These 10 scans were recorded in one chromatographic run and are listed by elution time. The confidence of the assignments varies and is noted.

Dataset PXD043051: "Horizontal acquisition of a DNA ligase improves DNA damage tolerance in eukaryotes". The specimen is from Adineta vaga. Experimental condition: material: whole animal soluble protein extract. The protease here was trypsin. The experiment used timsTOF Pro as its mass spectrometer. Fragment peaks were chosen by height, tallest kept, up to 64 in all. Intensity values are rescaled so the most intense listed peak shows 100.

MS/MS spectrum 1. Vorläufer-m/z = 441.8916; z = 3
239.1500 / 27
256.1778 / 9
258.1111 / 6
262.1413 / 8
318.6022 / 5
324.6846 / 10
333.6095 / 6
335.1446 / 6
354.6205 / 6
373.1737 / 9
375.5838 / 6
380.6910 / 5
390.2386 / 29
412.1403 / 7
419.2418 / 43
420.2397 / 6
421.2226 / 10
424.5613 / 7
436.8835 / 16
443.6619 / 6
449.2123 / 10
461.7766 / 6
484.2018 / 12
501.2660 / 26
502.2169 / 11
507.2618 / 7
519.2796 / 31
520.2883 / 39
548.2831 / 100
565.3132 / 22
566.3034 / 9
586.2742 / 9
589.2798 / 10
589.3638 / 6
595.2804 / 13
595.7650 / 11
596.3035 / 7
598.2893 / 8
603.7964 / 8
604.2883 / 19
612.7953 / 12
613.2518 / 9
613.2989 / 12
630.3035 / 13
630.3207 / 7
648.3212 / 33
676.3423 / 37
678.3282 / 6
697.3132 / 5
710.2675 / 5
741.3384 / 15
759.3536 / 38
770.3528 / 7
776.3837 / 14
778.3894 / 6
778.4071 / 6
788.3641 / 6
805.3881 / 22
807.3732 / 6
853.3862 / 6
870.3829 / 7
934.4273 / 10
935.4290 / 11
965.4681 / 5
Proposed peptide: VRYEQEEKDK
Certainty: firm, 99%
Elemental formula: C56H90N16O21 | Error: +4.8 ppm | Stretches of unproven order: none
Peak annotations: 239.1500: b2-NH3 | 256.1778: b2 | 258.1111: EQ internal | 262.1413: y2 | 373.1737: EKD internal | 390.2386: y3 | 419.2418: b3 | 501.2660: y4-H2O | 502.2169: EEKD internal | 519.2796: y4 | 520.2883: a4 | 548.2831: b4 | 589.2798: b9 2+ | 603.7964: y9-H2O 2+ | 604.2883: y9-NH3 2+ | 612.7953: y9 2+ | 613.2989: y9 2+ isotope | 630.3035: y5-H2O | 648.3212: y5 | 676.3423: b5 | 759.3536: y6-NH3 | 776.3837: y6 | 788.3641: b6-NH3 | 805.3881: b6 | 934.4273: b7 | 935.4290: b7 isotope

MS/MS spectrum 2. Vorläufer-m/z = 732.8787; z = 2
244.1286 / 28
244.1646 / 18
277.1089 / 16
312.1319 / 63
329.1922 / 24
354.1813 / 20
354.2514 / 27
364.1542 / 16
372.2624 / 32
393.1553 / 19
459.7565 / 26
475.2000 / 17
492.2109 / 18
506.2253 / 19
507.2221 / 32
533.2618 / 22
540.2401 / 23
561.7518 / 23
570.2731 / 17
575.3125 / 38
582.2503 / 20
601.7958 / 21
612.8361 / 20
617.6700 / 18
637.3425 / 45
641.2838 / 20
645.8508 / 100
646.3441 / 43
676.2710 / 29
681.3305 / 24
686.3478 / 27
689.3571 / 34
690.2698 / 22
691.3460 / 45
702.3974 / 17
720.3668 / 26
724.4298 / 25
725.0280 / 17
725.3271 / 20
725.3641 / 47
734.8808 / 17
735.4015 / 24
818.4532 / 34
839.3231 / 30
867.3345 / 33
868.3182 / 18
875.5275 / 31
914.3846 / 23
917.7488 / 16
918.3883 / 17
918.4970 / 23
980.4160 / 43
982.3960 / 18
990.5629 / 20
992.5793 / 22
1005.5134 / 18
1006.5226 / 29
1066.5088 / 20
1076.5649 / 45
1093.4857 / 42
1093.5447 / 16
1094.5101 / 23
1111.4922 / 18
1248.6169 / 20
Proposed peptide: SSHYDNYLLKPK
Certainty: firm, 99%
Elemental formula: C67H101N17O20 | Error: +1.3 ppm | Stretches of unproven order: N6-Y7, P11-K12
Peak annotations: 244.1646: y2 | 312.1319: b3 | 354.2514: y3-H2O | 372.2624: y3 | 475.2000: b4 | 506.2253: DNYL internal | 637.3425: y10-NH3 2+ | 645.8508: y10 2+ | 689.3571: y11 2+ | 867.3345: b7 | 875.5275: y7 | 980.4160: b8 | 990.5629: y8 | 1093.4857: b9

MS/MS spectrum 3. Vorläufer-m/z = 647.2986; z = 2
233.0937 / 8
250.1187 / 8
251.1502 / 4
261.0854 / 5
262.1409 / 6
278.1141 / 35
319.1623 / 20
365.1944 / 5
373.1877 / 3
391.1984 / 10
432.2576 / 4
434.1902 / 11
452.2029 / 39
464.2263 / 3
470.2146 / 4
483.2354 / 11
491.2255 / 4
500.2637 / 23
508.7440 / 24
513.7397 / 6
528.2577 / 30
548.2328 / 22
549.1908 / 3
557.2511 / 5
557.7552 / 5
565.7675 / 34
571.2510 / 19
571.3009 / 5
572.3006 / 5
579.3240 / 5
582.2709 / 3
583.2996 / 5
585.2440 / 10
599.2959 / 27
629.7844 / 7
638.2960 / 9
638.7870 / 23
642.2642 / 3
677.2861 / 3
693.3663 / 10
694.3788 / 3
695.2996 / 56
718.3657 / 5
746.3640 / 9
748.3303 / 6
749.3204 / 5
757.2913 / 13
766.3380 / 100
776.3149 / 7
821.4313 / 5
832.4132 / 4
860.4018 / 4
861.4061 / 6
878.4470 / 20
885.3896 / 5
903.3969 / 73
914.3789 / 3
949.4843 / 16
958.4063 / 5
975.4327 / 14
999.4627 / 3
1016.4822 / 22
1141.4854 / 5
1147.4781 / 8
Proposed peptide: YNLHAFNDGDK
Certainty: firm, 99%
Elemental formula: C57H80N16O19 | Error: +3.2 ppm | Stretches of unproven order: none
Peak annotations: 250.1187: a2 | 251.1502: LH internal | 261.0854: b2-NH3 | 262.1409: y2 | 278.1141: b2 | 319.1623: y3 | 365.1944: NLH internal | 373.1877: b3-H2O | 391.1984: b3 | 434.1902: y4 | 452.2029: y8 2+ | 470.2146: HAFN internal | 500.2637: a4 | 508.7440: y9 2+ | 528.2577: b4 | 548.2328: y5 | 557.2511: y10-NH3 2+ | 557.7552: y10-NH3 2+ isotope | 565.7675: y10 2+ | 571.3009: a5 | 582.2709: b5-NH3 | 599.2959: b5 | 638.2960: prec-H2O 2+ | 638.7870: prec-NH3 2+ | 677.2861: y6-H2O | 695.2996: y6 | 718.3657: a6 | 746.3640: b6 | 748.3303: y7-H2O | 766.3380: y7 | 832.4132: a7 | 860.4018: b7 | 885.3896: y8-H2O | 903.3969: y8 | 958.4063: b8-NH3 | 975.4327: b8 | 999.4627: y9-NH3 | 1016.4822: y9 | 1147.4781: b10

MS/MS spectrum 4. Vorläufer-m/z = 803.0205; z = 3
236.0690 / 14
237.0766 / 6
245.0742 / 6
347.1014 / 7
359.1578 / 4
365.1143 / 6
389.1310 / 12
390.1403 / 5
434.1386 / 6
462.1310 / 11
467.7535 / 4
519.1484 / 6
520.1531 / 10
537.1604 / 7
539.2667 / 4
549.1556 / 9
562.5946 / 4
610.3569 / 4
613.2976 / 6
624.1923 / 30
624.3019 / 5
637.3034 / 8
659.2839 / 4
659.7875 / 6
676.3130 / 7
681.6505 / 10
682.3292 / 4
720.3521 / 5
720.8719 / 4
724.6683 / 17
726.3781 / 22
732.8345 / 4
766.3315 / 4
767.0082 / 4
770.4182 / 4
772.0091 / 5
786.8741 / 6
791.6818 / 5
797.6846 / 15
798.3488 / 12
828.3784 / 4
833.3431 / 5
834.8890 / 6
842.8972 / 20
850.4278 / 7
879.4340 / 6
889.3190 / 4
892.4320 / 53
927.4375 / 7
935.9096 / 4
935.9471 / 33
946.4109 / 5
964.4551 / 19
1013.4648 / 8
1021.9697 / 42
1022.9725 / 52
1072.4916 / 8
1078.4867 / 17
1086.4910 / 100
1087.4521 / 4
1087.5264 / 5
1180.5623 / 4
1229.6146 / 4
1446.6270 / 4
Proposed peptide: KNPSGELPPGNHPNMNVSGDEC[+57.0215]G
Certainty: good, 90%
Elemental formula: C97H151N31O37S2 | Error: +2.8 ppm | Stretches of unproven order: K1-E6, P8-N14, M15-N16, C22-G23
Peak annotations: 236.0690: y2 | 245.0742: DE internal | 347.1014: y3-H2O | 359.1578: VSGD internal | 365.1143: y3 | 389.1310: SGDE internal | 462.1310: y4-H2O | 519.1484: y5-H2O | 537.1604: y5 | 613.2976: b6 | 624.1923: y6 | 720.3521: b14 2+ | 726.3781: b7 | 842.8972: b16 2+ | 892.4320: b17 2+ | 927.4375: b18-NH3 2+ | 935.9471: b18 2+ | 964.4551: b19 2+ | 1013.4648: b20-NH3 2+ | 1021.9697: b20 2+ | 1086.4910: b21 2+

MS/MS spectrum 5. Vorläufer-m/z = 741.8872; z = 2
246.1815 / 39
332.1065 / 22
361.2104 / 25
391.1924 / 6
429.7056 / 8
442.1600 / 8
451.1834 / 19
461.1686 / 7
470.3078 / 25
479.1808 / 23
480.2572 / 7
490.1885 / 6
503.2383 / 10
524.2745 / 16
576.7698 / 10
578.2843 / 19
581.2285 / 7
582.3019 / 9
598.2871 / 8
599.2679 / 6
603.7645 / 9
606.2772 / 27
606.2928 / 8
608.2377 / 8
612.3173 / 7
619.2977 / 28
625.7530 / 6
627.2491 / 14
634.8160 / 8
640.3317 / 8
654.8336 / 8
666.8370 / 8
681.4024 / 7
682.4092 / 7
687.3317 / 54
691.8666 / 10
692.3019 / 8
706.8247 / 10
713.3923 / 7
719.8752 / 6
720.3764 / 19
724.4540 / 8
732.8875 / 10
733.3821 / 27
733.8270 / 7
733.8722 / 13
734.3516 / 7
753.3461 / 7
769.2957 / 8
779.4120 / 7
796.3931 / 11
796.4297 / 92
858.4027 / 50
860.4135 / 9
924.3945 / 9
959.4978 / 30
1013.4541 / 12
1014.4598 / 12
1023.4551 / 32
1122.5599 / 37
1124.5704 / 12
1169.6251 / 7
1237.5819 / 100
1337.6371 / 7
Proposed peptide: TIVRPNDYYDVK
Certainty: firm, 99%
Elemental formula: C67H103N17O21 | Error: +5.7 ppm | Stretches of unproven order: T1-I2, V3-R4, P5-N6, V11-K12
Peak annotations: 246.1815: y2 | 361.2104: y3 | 442.1600: DYY internal | 470.3078: b4 | 480.2572: b8 2+ | 524.2745: y4 | 576.7698: y9-NH3 2+ | 619.2977: b10 2+ | 634.8160: y10 2+ | 681.4024: b6 | 687.3317: y5 | 732.8875: prec-H2O 2+ | 733.3821: prec-NH3 2+ | 779.4120: b7-NH3 | 796.4297: b7 | 959.4978: b8 | 1013.4541: y8 | 1014.4598: y8 isotope | 1122.5599: b9 | 1237.5819: b10

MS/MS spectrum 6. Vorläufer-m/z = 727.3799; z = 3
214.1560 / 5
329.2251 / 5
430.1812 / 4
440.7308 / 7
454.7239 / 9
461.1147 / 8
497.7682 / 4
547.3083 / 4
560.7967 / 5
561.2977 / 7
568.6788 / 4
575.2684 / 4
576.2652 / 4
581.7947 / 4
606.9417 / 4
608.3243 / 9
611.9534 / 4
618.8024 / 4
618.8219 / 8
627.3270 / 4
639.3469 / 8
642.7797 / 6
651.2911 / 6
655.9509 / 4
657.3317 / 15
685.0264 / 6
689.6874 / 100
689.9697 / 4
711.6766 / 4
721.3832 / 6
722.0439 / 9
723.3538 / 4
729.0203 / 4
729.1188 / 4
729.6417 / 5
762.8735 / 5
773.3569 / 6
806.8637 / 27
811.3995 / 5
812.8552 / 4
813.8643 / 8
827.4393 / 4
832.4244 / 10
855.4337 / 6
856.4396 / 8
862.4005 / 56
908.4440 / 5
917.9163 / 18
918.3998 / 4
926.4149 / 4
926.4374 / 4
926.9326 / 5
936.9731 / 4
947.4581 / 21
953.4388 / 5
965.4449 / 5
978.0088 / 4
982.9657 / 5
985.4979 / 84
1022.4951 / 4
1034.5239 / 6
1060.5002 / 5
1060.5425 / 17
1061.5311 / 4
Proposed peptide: IPPYHYIHVLDQNTNVTR
Certainty: good, 85%
Elemental formula: C99H150N28O28 | Error: +0.2 ppm | Stretches of unproven order: Y6-V9, Q12-R18
Peak annotations: 560.7967: b9 2+ | 608.3243: b5 | 657.3317: y16 3+ | 689.6874: y17 3+ | 721.3832: prec-H2O 3+ | 832.4244: y7 | 855.4337: y14 2+ | 936.9731: y15 2+ | 947.4581: y8 | 985.4979: y16 2+ | 1060.5425: y9

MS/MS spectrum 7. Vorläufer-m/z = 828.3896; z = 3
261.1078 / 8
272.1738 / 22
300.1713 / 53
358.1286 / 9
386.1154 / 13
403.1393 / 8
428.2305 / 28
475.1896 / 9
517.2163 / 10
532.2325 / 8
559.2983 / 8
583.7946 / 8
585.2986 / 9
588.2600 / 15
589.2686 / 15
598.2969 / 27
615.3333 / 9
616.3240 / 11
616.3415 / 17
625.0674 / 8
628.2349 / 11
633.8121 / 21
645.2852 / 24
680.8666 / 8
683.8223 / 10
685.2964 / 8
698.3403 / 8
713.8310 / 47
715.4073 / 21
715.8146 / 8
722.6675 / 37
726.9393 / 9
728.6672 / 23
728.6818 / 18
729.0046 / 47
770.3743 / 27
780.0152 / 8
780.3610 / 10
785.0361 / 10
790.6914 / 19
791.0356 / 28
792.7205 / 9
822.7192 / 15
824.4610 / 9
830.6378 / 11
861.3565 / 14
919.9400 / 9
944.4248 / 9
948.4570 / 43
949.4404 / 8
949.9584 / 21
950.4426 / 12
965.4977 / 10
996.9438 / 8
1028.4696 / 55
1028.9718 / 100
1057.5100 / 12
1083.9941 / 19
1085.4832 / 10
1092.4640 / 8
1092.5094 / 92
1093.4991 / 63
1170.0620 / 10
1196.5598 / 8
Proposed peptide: LWQC[+57.0215]GGELLC[+57.0215]APC[+57.0215]SHVGHVFR
Certainty: good, 90%
Elemental formula: C108H163N33O29S3 | Error: +0.5 ppm | Stretches of unproven order: G6-L8, P12-V16, G17-R21
Peak annotations: 272.1738: a2 | 300.1713: b2 | 403.1393: QC[+57.0215]GG internal | 428.2305: b3 | 588.2600: b4 | 598.2969: y10 2+ | 615.3333: y5 | 633.8121: y11 2+ | 645.2852: b5 | 713.8310: y12 2+ | 728.6672: y19 3+ | 729.0046: y19 3+ isotope | 770.3743: y13 2+ | 790.6914: y20 3+ | 822.7192: prec-NH3 3+ | 919.9400: y16 2+ | 944.4248: b8 | 948.4570: y17 2+ | 1028.4696: y18 2+ | 1028.9718: y18 2+ isotope | 1057.5100: b9 | 1083.9941: y19-NH3 2+ | 1092.5094: y19 2+

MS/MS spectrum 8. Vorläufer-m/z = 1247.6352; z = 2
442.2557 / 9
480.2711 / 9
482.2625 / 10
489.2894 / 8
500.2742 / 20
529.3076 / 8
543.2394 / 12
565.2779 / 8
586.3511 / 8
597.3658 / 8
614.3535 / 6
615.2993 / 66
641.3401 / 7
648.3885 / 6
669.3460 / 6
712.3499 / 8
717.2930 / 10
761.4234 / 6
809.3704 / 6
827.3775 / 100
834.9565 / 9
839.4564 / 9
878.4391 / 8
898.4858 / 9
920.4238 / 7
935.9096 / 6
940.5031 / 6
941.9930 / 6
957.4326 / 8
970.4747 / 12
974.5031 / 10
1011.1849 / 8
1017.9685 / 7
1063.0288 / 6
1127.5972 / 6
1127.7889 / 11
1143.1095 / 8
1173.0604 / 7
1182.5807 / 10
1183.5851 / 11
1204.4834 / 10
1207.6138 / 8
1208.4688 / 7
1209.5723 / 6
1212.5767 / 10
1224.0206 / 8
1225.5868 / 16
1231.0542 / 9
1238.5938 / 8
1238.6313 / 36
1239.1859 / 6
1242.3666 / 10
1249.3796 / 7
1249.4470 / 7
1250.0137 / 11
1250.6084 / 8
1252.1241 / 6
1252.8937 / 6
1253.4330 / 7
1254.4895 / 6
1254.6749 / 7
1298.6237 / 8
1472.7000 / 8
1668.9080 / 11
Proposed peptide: EKLEDPDPGVQAAAVNVIC[+57.0215]ELAR
Certainty: tentative, 60%
Peak annotations: 482.2625: b4-H2O | 500.2742: b4 | 615.2993: b5 | 712.3499: b6 | 809.3704: b7-H2O | 827.3775: b7 | 940.5031: y18 2+ | 974.5031: y8 | 1127.5972: y10-NH3 | 1238.6313: prec-H2O 2+

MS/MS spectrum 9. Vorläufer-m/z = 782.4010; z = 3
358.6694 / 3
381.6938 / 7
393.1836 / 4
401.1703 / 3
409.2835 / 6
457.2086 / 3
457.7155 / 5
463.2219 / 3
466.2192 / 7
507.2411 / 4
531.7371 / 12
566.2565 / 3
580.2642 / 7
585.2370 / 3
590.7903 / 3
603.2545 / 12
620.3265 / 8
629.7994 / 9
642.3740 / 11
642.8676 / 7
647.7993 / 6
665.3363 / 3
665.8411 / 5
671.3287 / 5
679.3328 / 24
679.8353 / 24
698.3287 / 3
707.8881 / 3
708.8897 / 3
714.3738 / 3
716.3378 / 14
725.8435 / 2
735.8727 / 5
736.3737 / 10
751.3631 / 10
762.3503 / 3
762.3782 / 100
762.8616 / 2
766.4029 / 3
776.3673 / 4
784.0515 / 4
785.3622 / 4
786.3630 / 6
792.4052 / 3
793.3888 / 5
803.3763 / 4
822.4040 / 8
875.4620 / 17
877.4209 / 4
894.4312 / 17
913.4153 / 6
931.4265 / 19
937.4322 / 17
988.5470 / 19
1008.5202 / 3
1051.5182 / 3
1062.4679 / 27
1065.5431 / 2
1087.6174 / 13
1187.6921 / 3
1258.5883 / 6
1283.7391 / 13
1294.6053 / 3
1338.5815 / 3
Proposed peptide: HGAYSSISQMPVVLIPVEFDR
Certainty: firm, 99%
Elemental formula: C106H165N27O31S | Error: -3.1 ppm | Stretches of unproven order: H1-S6, P16-V17, E18-R21
Peak annotations: 358.6694: b7 2+ | 381.6938: y6 2+ | 393.1836: b8-H2O 2+ | 409.2835: PVVL internal | 457.2086: b9-H2O 2+ | 466.2192: b9 2+ | 531.7371: b10 2+ | 566.2565: y4 | 580.2642: b11 2+ | 585.2370: b6-H2O | 603.2545: b6 | 629.7994: b12 2+ | 642.3740: y11 2+ | 679.3328: b13 2+ | 679.8353: b13 2+ isotope | 698.3287: b7-H2O | 707.8881: y12 2+ | 716.3378: b7 | 735.8727: b14 2+ | 762.3782: y6 | 785.3622: b8-H2O | 803.3763: b8 | 875.4620: y7 | 913.4153: b9-H2O | 931.4265: b9 | 988.5470: y8 | 1062.4679: b10 | 1087.6174: y9 | 1258.5883: b12 | 1283.7391: y11

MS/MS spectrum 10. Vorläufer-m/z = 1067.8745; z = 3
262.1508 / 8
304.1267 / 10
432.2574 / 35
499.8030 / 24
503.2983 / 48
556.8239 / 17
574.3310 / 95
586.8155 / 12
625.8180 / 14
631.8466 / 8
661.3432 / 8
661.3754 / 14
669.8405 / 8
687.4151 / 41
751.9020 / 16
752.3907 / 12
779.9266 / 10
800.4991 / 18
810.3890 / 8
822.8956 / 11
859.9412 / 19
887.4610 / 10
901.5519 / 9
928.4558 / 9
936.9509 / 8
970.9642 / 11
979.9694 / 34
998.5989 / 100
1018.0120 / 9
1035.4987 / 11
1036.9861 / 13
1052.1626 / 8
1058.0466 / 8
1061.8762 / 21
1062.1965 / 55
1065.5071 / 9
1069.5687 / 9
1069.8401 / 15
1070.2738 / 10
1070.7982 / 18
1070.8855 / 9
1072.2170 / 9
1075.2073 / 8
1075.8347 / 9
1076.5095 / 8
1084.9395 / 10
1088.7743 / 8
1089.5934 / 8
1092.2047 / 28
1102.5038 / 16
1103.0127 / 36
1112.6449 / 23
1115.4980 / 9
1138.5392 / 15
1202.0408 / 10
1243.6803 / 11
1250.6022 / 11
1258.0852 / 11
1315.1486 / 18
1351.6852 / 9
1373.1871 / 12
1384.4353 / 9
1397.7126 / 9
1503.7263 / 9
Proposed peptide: IIYRDPESIYSFC[+57.0215]LNSMNPTLLAAGLSR
Certainty: firm, 99%
Elemental formula: C142H225N37O43S2 | Error: +0.6 ppm | Stretches of unproven order: I1-D5, P6-E7, S8-Y10, S11-C13, L14-S16, G25-L26, S27-R28
Peak annotations: 262.1508: y2 | 432.2574: y4 | 499.8030: y10 2+ | 503.2983: y5 | 556.8239: y11 2+ | 574.3310: y6 | 625.8180: b10 2+ | 661.3754: b5 | 687.4151: y7 | 800.4991: y8 | 822.8956: b13 2+ | 887.4610: b7 | 901.5519: y9 | 970.9642: b16-H2O 2+ | 979.9694: b16 2+ | 998.5989: y10 | 1036.9861: b17-NH3 2+ | 1061.8762: prec-H2O 3+ | 1062.1965: prec-NH3 3+ | 1069.5687: b9-H2O | 1102.5038: b18 2+ | 1103.0127: b18 2+ isotope | 1112.6449: y11 | 1243.6803: y12